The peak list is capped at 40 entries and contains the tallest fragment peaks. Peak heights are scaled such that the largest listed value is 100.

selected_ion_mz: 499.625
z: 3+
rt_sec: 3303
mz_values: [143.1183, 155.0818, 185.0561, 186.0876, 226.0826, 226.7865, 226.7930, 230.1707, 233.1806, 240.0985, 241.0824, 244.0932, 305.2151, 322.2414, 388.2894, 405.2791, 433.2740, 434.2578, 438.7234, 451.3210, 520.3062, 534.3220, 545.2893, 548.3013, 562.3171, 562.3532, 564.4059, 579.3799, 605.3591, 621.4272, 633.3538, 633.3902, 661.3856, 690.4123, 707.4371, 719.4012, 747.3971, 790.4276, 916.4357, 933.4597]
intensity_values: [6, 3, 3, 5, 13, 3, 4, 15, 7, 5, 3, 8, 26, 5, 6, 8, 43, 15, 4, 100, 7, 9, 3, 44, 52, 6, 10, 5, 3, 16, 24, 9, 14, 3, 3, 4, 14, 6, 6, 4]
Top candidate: [TMTpro]-QEANEGLK[TMTpro] 0.99
Modifications: a TMTpro tag on the N-terminus and a TMTpro tag on K8
Formula: C52[13C]14H111N13[15N]4O21
Monoisotopic mass: 1495.8492 Da
Intensity explained: 66%
Bond coverage: 7 of 7
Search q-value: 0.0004
From protein: WD repeat-containing protein 7 (Wdr7, Q9ERH3)
Residues: 365-372
Observed mass: 1495.853 Da
Annotation: {"y1": 451.32, "y2": 564.41, "y3": 621.43, "b1": 433.27, "b2": 562.32, "b3": 633.35, "b4": 747.40, "b6": 933.46, "b2-NH3": 545.29, "b6-NH3": 916.44, "a1": 405.28, "a2": 534.32, "a3": 605.36, "a4": 719.40, "AN internal": 186.09, "NE-H2O internal": 226.08, "NE internal": 244.09, "cleaved tag": 305.22}

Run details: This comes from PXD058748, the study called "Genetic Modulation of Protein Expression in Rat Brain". Taxonomy: Rattus norvegicus. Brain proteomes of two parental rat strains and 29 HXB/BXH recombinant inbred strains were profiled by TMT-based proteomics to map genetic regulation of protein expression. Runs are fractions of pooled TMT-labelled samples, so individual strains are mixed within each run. Enzyme used for proteolysis: trypsin. Setup: Orbitrap Fusion, HCD.